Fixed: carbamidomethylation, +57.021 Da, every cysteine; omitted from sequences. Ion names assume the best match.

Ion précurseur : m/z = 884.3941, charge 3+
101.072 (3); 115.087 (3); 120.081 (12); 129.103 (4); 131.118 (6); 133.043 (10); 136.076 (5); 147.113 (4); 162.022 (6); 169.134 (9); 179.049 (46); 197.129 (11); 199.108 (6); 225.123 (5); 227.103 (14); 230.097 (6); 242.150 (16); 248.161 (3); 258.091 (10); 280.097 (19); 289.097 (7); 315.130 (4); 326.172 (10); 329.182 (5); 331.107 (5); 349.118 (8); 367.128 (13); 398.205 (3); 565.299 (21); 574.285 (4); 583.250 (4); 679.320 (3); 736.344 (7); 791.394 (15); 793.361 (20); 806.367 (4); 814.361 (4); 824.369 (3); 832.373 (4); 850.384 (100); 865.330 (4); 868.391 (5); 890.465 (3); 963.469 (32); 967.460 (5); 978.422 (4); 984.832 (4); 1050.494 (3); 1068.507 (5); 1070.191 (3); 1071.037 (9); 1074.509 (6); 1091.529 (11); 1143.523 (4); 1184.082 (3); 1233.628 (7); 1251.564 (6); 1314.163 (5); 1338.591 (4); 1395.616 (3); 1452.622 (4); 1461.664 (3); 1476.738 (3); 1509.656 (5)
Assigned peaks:
ion	m/z
imm(Q)	101.072
imm(F)	120.081
imm(C(cam))	133.043
imm(Y)	136.076
y1	179.049
b2-NH3	225.123
b2	242.150
y2	280.097
int(CQ)	289.097
b3	329.182
y3-H2O	349.118
y3	367.128
b4-H2O	398.205
b6	574.285
y6	679.320
y7	736.344
y8	793.361
b8-H2O	806.367
y9-H2O	832.373
y9	850.384
y10	963.469
b11-NH3	978.422
y11-NH3	1074.509
y11	1091.529
y12	1251.564
y13	1338.591
y14	1395.616
y15	1452.622
y16	1509.656
Candidate peptides:
1. LQSSSASYGGGFGGGSCQLGGGRGVSTC	0.99
Modified residues: only the fixed ones | Share of listed intensity explained: 63% | Bond coverage: 17 of 27 | Organism: Homo sapiens | Measured neutral mass: 2650.160 Da | Order not fixed by the main ion series: L1-Q2, S4-A6, S7-F12, R23-V25

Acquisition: The biological material was derived from Homo sapiens. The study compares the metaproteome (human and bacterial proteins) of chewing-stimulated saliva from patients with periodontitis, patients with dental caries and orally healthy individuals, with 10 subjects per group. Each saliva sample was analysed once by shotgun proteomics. Sample conditions: material: stimulated saliva; extract: LysC and trypsin digest; method: nano-LC C18 reversed phase, Q Exactive HF, top12 DDA HCD. Fragmentation method: HCD.